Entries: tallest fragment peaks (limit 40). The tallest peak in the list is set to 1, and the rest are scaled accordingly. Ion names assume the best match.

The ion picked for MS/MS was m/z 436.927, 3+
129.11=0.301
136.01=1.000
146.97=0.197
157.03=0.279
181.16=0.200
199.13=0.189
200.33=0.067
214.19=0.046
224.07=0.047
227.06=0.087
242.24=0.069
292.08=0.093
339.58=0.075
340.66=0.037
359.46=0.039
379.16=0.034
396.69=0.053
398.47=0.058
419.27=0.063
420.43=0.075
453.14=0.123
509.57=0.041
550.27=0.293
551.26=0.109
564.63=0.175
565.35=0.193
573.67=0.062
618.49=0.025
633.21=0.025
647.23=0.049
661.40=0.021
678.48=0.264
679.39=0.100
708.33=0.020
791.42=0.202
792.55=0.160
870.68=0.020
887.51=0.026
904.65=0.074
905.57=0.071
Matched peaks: [(550.27, "y4"), (678.48, "y5 +K"), (339.58, "y5^2"), (227.06, "y5^3"), (791.42, "y6 +L"), (396.69, "y6^2"), (904.65, "y7 +L"), (453.14, "y7^2"), (509.57, "y8^2 +L"), (292.08, "b2 +YQ"), (157.03, "y1-18"), (887.51, "y7-17"), (136.01, "Imm-Y"), (551.26, "y4 isotope"), (679.39, "y5 isotope")]
Top candidate: YQLLLKDFLR (99%)
Mods: none
Monoisotopic mass: 1307.7602 Da
Intensity explained: 56%
Cleavages seen: 5 of 9
Protein: Kalirin (Kalrn, A2CG49)
Position in protein: 2037-2046
Residues whose order the peaks leave open: Y1-Q2, D7-R10

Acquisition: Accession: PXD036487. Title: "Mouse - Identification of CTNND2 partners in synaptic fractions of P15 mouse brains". Sample source (organism): Mus musculus. The sample: strain: Swiss; material: brain synaptic membrane fraction; time: postnatal day 15. Protease used: trypsin. Peptides were fragmented with HCD and the spectra were recorded on Orbitrap Fusion. Fragment tolerance: 0.5 m/z.